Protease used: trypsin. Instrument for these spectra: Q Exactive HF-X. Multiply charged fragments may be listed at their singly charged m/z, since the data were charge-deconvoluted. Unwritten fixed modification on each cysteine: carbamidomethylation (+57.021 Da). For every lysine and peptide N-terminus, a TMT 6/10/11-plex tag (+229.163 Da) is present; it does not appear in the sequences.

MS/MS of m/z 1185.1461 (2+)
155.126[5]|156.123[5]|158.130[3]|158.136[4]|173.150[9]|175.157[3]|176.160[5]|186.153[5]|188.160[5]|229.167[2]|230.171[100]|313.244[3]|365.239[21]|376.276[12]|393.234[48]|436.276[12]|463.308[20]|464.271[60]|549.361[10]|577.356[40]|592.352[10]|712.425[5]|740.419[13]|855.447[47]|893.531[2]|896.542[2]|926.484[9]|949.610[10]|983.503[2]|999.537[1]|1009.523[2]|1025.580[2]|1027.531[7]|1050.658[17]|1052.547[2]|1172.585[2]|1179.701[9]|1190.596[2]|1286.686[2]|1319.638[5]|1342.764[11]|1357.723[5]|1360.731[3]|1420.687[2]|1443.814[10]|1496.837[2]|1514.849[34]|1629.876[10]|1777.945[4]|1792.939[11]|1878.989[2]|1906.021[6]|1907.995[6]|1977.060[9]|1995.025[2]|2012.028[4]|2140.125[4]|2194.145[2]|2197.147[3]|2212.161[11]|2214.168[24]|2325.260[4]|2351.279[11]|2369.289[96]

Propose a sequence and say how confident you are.
YALYDATYETKESK
Match probability: 0.99

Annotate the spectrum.
376.276	y1
463.308	y2
592.352	y3
949.610	y4
1050.658	y5
1179.701	y6
1342.764	y7
1443.814	y8
1514.849	y9
1629.876	y10
1792.939	y11
1906.021	y12
1977.060	y13
393.234	b1
464.271	b2
577.356	b3
740.419	b4
855.447	b5
926.484	b6
1027.531	b7
1190.596	b8
1319.638	b9
1420.687	b10
1777.945	b11
1496.837	y9-18
1009.523	b7-18
1172.585	b8-18
365.239	a1
436.276	a2
549.361	a3
712.425	a4
999.537	a7
2369.289	precursor
230.171	tag ion

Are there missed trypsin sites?
Missed cleavage count: 1; located after K11.

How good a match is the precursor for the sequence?
By calculation the m/z is 1185.1458, which means an error of +0.2 ppm.